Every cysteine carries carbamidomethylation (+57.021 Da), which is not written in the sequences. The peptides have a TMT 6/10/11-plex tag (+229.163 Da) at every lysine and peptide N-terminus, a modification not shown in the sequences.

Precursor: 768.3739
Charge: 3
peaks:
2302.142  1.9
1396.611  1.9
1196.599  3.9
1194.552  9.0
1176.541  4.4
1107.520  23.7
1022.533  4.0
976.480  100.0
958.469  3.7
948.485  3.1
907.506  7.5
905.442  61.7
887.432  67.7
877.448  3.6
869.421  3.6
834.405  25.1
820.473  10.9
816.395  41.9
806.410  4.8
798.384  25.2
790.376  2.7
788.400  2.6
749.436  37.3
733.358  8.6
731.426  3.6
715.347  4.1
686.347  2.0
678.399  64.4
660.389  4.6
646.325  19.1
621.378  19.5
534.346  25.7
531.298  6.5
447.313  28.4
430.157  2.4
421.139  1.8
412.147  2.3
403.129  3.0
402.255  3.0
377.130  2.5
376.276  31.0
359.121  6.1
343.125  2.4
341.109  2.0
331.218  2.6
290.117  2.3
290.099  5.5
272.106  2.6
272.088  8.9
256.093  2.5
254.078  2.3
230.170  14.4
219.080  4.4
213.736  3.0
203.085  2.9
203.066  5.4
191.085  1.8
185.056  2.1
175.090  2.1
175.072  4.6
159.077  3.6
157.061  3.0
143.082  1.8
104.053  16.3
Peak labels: y1+ 376.28 | y2+ 447.31 | y3+ 534.35 | y4+ 621.38 | y5+ 678.40 | y6+ 749.44 | y7+ 820.47 | y8+ 907.51 | y9+ 1022.53 | y11+ 1196.60 | b1+ 331.22 | b2+ 402.26 | b3+ 531.30 | b4+ 646.33 | b5+ 733.36 | b6+ 834.41 | b7+ 905.44 | b8+ 976.48 | b9+ 1107.52 | b10+ 1194.55 | b12+ 1396.61 | y5-H2O+ 660.39 | y6-H2O+ 731.43 | b5-H2O+ 715.35 | b6-H2O+ 816.40 | b7-H2O+ 887.43 | b8-H2O+ 958.47 | b10-H2O+ 1176.54 | a6+ 806.41 | a7+ 877.45 | a8+ 948.49 | int AA 143.08 | int SS-H2O 157.06 | int SA 159.08 | int SS 175.07 | int AM-CO 175.09 | int DS-H2O 185.06 | int MS-CO 191.09 | int DS 203.07 | int AM 203.09 | int MS 219.08 | int SSD-H2O 272.09 | int AMS-H2O 272.11 | int SSD 290.10 | int AMS 290.12 | int SSDS 377.13 | int MSSD 421.14 | M immonium 104.05 | intact tag 230.17
Peptide call: TAEDSTAAMSSDSAAGSSAK (confidence 99%)
Mods: only the fixed ones
Theoretical neutral mass: 2302.1000 Da
Source protein: RNA-binding protein 47 (RBM47, A0AV96)
Observed mass: 2302.100 Da
Residues the ladder does not order: none

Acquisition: The specimen is from Homo sapiens. The sample: material: esophageal biopsy; multiplexed: Barrett's esophagus, paired adjacent normal and non-Barrett's control biopsies. Protein cleavage by trypsin. The spectra were recorded on Q Exactive HF-X. The software merged each recognised isotope cluster into one peak at charge 1.